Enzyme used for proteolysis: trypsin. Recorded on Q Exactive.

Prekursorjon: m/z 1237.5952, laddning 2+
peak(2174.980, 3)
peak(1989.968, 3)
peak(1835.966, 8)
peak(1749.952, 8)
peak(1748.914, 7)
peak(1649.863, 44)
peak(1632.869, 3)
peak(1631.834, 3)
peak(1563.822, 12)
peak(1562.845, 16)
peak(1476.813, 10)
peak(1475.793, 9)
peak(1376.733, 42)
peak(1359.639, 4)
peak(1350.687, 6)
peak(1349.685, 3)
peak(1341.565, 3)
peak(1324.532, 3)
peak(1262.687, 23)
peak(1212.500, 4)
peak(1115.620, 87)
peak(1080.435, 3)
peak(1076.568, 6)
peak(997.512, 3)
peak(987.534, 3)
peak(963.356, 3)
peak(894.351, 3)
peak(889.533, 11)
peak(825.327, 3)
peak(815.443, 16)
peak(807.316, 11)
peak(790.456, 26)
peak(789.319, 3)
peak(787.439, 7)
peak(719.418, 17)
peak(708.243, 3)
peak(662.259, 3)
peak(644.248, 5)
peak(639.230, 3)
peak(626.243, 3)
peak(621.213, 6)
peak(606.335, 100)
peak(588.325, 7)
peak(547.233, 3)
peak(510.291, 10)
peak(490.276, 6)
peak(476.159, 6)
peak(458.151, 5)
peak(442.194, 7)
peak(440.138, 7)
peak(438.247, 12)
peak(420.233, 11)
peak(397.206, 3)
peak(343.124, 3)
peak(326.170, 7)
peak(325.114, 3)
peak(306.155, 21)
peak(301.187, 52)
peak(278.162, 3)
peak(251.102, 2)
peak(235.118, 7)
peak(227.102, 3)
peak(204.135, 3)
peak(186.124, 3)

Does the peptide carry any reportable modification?
Yes. Modification list: deamidation on N4.

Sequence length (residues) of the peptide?
The peptide is 24 residues long.

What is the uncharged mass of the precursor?
Neutral mass: 2473.176 Da; formula: (m/z − 1.00728) × 2.

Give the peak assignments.
y2 +GK	204.135
y3 +P	301.187
y4 +H	438.247
y6 +PA	606.335
y7 +L	719.418
y8 +A	790.456
y9 +V	889.533
y11 +PE	1115.620
y12 +F	1262.687
y13 +N	1376.733
y14 +V	1475.793
y15 +S	1562.845
y16 +S	1649.863
y18 +SV	1835.966
y20++ +GT	997.512
b2 +YS	251.102
b6	639.230
b8 +SV	825.327
b12	1212.500
y2-H2O	186.124
y4-H2O	420.233
b6-H2O	621.213
b7-H2O	708.243
b8-H2O	807.316
b9-H2O	894.351
b13-H2O	1341.565
int PE	227.102
int HP	235.118
int PAH	306.155
int PEV	326.170
int PEVA	397.206
int PEVAL	510.291

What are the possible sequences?
YSDN[Deamidated]GTSVSSVNFPEVALPAHPGK
Confidence: 0.95
Other possibilities: none

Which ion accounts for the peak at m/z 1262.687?
m/z 1262.687 is identified as y12, representing the last 12 residues (FPEVALPAHPGK), charge 1+.

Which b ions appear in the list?
b2, b6, b8 and b12.

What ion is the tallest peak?
m/z 606.335 is assigned as y6, that is, the last 6 residues (PAHPGK), charge 1+.

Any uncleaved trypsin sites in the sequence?
No, none.